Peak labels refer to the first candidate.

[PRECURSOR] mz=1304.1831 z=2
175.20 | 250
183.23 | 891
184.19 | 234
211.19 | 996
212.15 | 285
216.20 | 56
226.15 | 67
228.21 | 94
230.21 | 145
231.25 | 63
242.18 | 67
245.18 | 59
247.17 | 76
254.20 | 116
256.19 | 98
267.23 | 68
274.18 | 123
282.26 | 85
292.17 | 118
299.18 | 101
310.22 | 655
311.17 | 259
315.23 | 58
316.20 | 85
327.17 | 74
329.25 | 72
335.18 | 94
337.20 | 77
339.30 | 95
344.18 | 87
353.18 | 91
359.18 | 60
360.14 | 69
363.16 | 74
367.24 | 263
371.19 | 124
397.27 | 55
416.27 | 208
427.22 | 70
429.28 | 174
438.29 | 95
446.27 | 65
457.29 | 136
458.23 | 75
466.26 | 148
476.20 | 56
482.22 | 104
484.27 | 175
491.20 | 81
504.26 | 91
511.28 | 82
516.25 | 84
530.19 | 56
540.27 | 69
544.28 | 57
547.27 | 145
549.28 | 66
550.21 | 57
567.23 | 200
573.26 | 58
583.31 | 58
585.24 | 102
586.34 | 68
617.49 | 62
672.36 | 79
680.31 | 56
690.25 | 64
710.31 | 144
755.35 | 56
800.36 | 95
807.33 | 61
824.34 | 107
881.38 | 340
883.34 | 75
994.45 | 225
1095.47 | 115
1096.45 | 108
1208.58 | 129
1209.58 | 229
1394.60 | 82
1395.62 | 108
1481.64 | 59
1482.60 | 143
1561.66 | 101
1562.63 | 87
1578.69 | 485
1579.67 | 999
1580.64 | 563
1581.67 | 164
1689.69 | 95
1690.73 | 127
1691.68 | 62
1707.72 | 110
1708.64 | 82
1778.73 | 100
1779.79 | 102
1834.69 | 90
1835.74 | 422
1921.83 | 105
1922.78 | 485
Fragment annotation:
y1 +R: 175.20
y3 +AL: 359.18
y4 +G: 416.27
y5 +M: 547.27
y6 +Y: 710.31
y7 +N: 824.34
y8 +G: 881.38
y9 +I: 994.45
y10 +T: 1095.47
y11 +L: 1208.58
y13 +GE: 1394.60
y14 +S: 1481.64
y15 +P: 1578.69
y19: 1921.83
b2 +TK: 230.21
b3 +P: 327.17
y5-NH3: 530.19
y7-NH3: 807.33
y15-NH3: 1561.66
y16-NH3: 1689.69
b3-NH3: 310.22
b7-H2O: 755.35
a3: 299.18
a5: 511.28
y15-NH3 iso1: 1562.63
First choice: TKPIVFSGAQPSGELTIGNYMGALR (almost certain)
Modifications: none; Calculated monoisotopic mass: 2606.3527 Da; Mass error: -0.4 ppm; Explained intensity: 26%; Bond coverage: 16 of 24; From protein: Tryptophan--tRNA ligase (trpS, P67589); Location: 2-26; Stretches of unproven order: T1-K2, I4-F6, S7-Q10, G13-E14, A23-L24

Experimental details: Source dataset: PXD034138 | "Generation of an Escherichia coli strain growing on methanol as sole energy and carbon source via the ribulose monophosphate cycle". The sample comes from Escherichia coli. Conditions of this sample: material: cells. The digest was prepared with trypsin. Note that the instrument was Orbitrap Fusion Lumos. Expect fragment mass errors of up to 0.5 m/z.